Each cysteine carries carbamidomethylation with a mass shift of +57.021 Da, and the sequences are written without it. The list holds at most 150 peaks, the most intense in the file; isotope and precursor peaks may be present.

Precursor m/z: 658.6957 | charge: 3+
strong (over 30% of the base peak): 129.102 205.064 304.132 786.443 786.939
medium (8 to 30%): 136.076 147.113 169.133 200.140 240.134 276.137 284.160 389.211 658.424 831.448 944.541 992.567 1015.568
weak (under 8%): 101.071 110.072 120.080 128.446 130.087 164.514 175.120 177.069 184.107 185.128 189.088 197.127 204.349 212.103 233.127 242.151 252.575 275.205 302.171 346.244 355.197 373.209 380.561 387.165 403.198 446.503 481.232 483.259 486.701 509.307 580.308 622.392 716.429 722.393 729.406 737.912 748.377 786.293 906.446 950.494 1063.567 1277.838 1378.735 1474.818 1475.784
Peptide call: M[Oxidation]GVVPPGTQVEQLLYAKK
Posterior probability: 99%
Modified residues: oxidation on M1
Formula: C89H148N22O26S
Precursor error: -0.2 ppm
Protein: Sideroflexin-2 (SFXN2, Q96NB2)
Location: 55-72
Measured neutral mass: 1973.065 Da
Residues whose order the peaks leave open: M1-G2, P6-V10, E11-L13
Explained peaks: [(101.071, "imm(Q)"), (129.102, "y1-H2O"), (130.087, "y1-NH3"), (136.076, "imm(Y)"), (147.113, "y1"), (169.133, "internal VP-CO"), (177.069, "a2"), (197.127, "internal VP"), (200.140, "internal AK"), (205.064, "b2"), (240.134, "b3-CH4SO"), (242.151, "internal QL"), (275.205, "y2"), (276.137, "a3"), (304.132, "b3"), (346.244, "y3"), (403.198, "b4"), (509.307, "y4"), (580.308, "internal PPGTQV"), (622.392, "y5"), (729.406, "y13-NH3^2"), (737.912, "y13^2"), (786.443, "y14^2"), (786.939, "y14^2 M+1"), (992.567, "y8"), (1474.818, "y13")]

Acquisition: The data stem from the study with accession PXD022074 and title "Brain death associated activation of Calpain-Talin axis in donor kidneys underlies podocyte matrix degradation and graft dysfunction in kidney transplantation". The biological source of the sample is Homo sapiens. The sample: run type: fraction series; material: kidney cortex biopsy, pooled; fraction: gel slice 17. The protease used was trypsin. Instrument for these spectra: Q Exactive HF.